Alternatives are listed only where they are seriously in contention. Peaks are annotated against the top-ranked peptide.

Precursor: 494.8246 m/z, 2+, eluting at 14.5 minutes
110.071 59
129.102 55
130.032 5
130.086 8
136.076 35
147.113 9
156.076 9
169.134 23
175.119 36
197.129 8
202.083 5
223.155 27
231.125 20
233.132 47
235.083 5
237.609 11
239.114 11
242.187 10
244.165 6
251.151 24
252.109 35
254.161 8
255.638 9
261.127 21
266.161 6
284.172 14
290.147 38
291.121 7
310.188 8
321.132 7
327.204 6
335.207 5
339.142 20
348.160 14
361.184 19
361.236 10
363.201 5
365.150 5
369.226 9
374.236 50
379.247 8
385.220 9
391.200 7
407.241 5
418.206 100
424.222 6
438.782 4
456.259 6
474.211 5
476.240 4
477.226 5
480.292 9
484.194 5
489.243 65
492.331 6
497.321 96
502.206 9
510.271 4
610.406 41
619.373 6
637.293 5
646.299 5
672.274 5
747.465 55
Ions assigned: 147.113 is y1, 244.165 is y2, 497.321 is y4, 610.406 is y5, 747.465 is y6, 374.236 is y6(2+), 242.187 is b2, 379.247 is b3, 492.331 is b4, 129.102 is y1-18, 130.086 is y1-17, 480.292 is y4-17, 361.236 is b3-18, 110.071 is immonium H
Potential peptides:
* LKHIPRPK (98%)
Mods: none
Formula: C46H81N15O9
Calculated mass: 987.6342 Da
Backbone bonds with an ion: 5 of 7
Protein match: Large ribosomal subunit protein uL1 (RpL10Ab, Q9VTP4)
Location: 55-62
Neutral mass: 987.635 Da
Order taken from the database: L1-K2, P5-R6

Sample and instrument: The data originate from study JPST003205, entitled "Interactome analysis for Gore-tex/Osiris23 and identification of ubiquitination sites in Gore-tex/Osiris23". The sample originates from Drosophila melanogaster. The sample: strain: Schneider 2 (S2) cells; material: cultured cells; medium: Sf-900II serum-free medium. Proteins were subjected to digestion with trypsin.